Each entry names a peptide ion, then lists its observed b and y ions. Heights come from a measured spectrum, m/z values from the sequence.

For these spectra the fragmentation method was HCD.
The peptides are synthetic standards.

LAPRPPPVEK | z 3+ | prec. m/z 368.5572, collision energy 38
147.113 100 y1+
185.128 52 b2+
219.645 6 b4++
268.171 8 b5++
276.155 47 y2+
285.168 2 y5++
333.695 2 y6++
375.224 11 y3+
438.282 7 b4+
460.272 13 y8++
472.277 35 y4+
495.790 3 y9++
535.335 1 b5+
569.329 53 y5+
666.382 27 y6+
729.441 1 b7+
822.483 4 y7+

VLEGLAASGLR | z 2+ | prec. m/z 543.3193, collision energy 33
175.119 11 y1+
213.160 48 b2+
342.202 5 b3+
344.211 1 y7++
345.224 7 y3+
399.224 8 b4+
432.257 19 y4+
493.785 1 y10++
503.294 34 y5+
512.308 1 b5+
574.331 64 y6+
583.345 1 b6+
687.415 12 y7+
744.436 65 y8+
873.479 100 y9+
986.563 10 y10+

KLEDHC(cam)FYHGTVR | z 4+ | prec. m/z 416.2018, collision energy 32
175.119 20 y1+
188.121 1 y3++
242.186 1 b2+
274.187 9 y2+
285.161 29 y5++
312.161 4 b5++
347.164 1 y8+++
366.693 7 y6++
371.229 1 b3+
375.235 14 y3+
392.176 4 b6++
392.850 13 y9+++
410.850 1 b9+++
431.193 8 y10+++
432.257 100 y4+
440.227 6 y7++
465.711 2 b7++
474.207 6 y11+++
486.256 4 b4+
511.902 19 y12+++
520.243 20 y8++
547.242 1 b8++
569.315 36 y5+
588.772 15 y9++
623.315 3 b5+
646.285 11 y10++
710.807 8 y11++
732.379 17 y6+
783.345 1 b6+
879.447 10 y7+
930.414 1 b7+
1039.478 10 y8+

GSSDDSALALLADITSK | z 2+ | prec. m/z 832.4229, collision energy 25
145.061 3 b2+
147.113 4 y1+
232.093 2 b3+
234.145 10 y2+
335.193 24 y3+
347.120 8 b4+
448.277 10 y4+
462.147 17 b5+
549.179 10 b6+
563.304 28 y5+
620.216 28 b7+
634.341 52 y6+
733.300 30 b8+
747.425 61 y7+
760.396 2 y15++
804.337 33 b9+
860.509 63 y8+
917.421 25 b10+
931.546 100 y9+
1030.505 17 b11+
1044.630 55 y10+
1101.542 7 b12+
1115.667 23 y11+
1202.699 15 y12+
1216.569 3 b13+
1317.726 8 y13+
1329.653 4 b14+
1430.701 2 b15+
1432.753 3 y14+

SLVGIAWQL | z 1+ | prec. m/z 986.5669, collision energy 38
132.102 5 y1+
201.123 100 b2+
260.160 20 y2+
300.192 34 b3+
357.213 85 b4+
446.240 4 y3+
470.297 12 b5+
541.334 3 b6+
727.414 5 b7+

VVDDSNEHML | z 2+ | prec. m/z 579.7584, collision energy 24
132.102 1 y1+
199.144 35 b2+
263.142 2 y2+
314.171 4 b3+
429.198 2 b4+
530.224 6 y9++
730.319 7 y6+
845.346 10 y7+
960.373 100 y8+
1059.441 13 y9+

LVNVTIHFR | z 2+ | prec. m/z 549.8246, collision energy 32
175.119 7 y1+
213.160 28 b2+
286.669 1 y4++
322.187 8 y2+
327.203 28 b3+
337.193 5 y5++
386.727 4 y6++
426.271 3 b4+
443.748 17 y7++
459.246 20 y3+
493.283 10 y8++
527.319 2 b5+
572.330 20 y4+
640.403 1 b6+
673.378 74 y5+
772.446 25 y6+
777.462 1 b7+
886.489 100 y7+
985.558 6 y8+

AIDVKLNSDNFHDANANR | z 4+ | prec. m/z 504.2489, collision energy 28
175.119 3 y1+
185.128 13 b2+
289.162 1 y2+
300.155 2 b3+
360.199 2 y3+
399.186 10 y7++
472.720 2 y8++
474.242 4 y4+
529.742 7 y9++
539.257 42 y14+++
545.279 9 y5+
572.280 34 y15+++
575.945 2 b16+++
587.255 4 y10++
610.622 100 y16+++
630.771 10 y11++
648.317 12 y17+++
660.306 19 y6+
687.793 28 y12++
735.355 5 b13++
744.335 42 y13++
797.365 9 y7+
808.382 14 y14++
944.433 2 y8+
1058.476 1 y9+
1173.503 1 y10+

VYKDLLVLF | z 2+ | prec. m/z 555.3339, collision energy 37
166.086 100 y1+
263.139 9 b2+
279.170 60 y2+
366.718 2 b6++
391.234 7 b3+
506.261 32 b4+
619.345 34 b5+
732.429 74 b6+
831.497 31 b7+
847.529 4 y7+
944.582 3 b8+

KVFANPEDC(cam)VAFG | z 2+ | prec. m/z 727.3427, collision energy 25
223.108 100 y2+
228.171 2 b2+
294.145 20 y3+
375.239 3 b3+
393.213 1 y4+
393.711 1 b7++
446.276 11 b4+
451.224 3 b8++
531.240 19 b9++
553.244 1 y5+
560.319 17 b5+
580.774 33 b10++
616.292 44 b11++
657.372 1 b6+
689.827 16 b12++
894.366 14 y8+
901.441 8 b8+
1008.409 2 y9+
1061.472 23 b9+
1160.541 31 b10+
1231.578 69 b11+

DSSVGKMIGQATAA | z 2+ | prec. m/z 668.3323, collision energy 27
161.092 78 y2+
203.066 23 b2+
262.140 37 y3+
290.098 26 b3+
333.177 25 y4+
389.167 28 b4+
461.235 8 y5+
502.247 70 b10++
518.257 31 y6+
523.787 21 y11++
537.766 69 b11++
574.283 21 b6+
588.290 73 b12++
631.341 11 y7+
705.324 36 b7+
818.408 100 b8+
875.429 15 b9+
890.476 11 y9+
947.498 64 y10+
1003.488 47 b10+
1046.566 10 y11+
1074.525 50 b11+
1175.573 20 b12+

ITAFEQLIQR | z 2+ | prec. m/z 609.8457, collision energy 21
175.119 23 y1+
215.139 63 b2+
286.176 7 b3+
303.178 35 y2+
393.727 1 y6++
416.262 34 y3+
433.245 15 b4+
467.261 9 y7++
502.780 43 y8++
529.346 21 y4+
553.304 32 y9++
562.287 13 b5+
657.404 37 y5+
690.346 12 b6+
786.447 53 y6+
803.430 18 b7+
916.514 15 b8+
933.515 54 y7+
1004.552 100 y8+
1044.572 11 b9+
1105.600 17 y9+

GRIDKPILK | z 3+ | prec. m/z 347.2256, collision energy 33
147.113 46 y1+
214.130 49 b2+
235.670 28 y4++
260.197 52 y2+
285.672 1 b5++
327.214 12 b3+
334.198 18 b6++
373.281 19 y3+
390.740 5 b7++
442.241 100 b4+
470.334 25 y4+
570.336 50 b5+

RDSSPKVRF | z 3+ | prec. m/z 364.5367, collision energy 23
166.086 3 y1+
272.130 30 b5++
272.135 30 b2+
275.179 1 y4++
322.187 6 y2+
323.705 88 y5++
336.177 4 b6++
359.167 6 b3+
367.221 5 y6++
385.711 3 b7++
410.737 37 y7++
421.256 72 y3+
446.199 100 b4+
463.762 2 b8++
468.251 4 y8++
543.252 2 b5+
549.351 30 y4+
646.404 22 y5+
671.347 2 b6+